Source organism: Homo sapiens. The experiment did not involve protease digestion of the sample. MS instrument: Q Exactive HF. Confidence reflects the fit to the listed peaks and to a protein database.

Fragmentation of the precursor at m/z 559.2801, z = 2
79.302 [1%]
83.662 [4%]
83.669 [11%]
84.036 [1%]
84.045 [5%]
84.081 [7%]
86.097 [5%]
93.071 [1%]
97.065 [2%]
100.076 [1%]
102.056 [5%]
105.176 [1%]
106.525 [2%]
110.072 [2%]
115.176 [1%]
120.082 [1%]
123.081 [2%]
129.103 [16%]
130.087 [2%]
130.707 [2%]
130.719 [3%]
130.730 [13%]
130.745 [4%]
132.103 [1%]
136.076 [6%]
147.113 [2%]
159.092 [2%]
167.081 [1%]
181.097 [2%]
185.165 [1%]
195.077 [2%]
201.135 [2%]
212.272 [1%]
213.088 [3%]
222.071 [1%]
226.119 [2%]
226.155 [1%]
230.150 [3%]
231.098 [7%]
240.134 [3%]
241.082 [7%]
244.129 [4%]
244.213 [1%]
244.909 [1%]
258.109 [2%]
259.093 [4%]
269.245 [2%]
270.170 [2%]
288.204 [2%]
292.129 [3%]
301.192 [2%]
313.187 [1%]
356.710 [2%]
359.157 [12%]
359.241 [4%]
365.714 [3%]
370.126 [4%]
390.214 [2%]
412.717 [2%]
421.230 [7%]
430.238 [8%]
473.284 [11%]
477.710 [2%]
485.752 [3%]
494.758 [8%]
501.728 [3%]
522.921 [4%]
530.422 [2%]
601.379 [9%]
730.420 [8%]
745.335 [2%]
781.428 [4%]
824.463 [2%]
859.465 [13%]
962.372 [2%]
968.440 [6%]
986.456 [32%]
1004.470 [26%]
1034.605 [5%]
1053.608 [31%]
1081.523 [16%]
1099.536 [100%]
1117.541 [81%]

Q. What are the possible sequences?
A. EEEEKNARL
Match confidence: very strong, 99%

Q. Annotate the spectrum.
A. y1 = 132.10; y2 = 288.20; y3 = 359.24; y4 = 473.28; y5 = 601.38; y5^2+ = 301.19; y6 = 730.42; y6^2+ = 365.71; y7 = 859.47; y7^2+ = 430.24; y8^2+ = 494.76; b2 = 259.09; b8 = 986.46; y6-H2O^2+ = 356.71; y7-H2O^2+ = 421.23; y8-H2O^2+ = 485.75; b2-H2O = 241.08; b3-H2O = 370.13; b8-H2O = 968.44; a1 = 102.06; a2 = 231.10; imm(E-H2O) = 84.05; imm(K-NH3) = 84.08; imm(L/I) = 86.10

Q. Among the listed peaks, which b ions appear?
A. b2 and b8.

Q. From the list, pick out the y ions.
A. y1, y2, y3, y4, y5, y6, y7 and y8.

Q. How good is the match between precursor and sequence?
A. Calculated m/z 559.2778 implies an error of +4.1 ppm.

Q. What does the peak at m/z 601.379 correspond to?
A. m/z 601.379 is due to y5, that is, the last 5 residues (KNARL), charge 1+.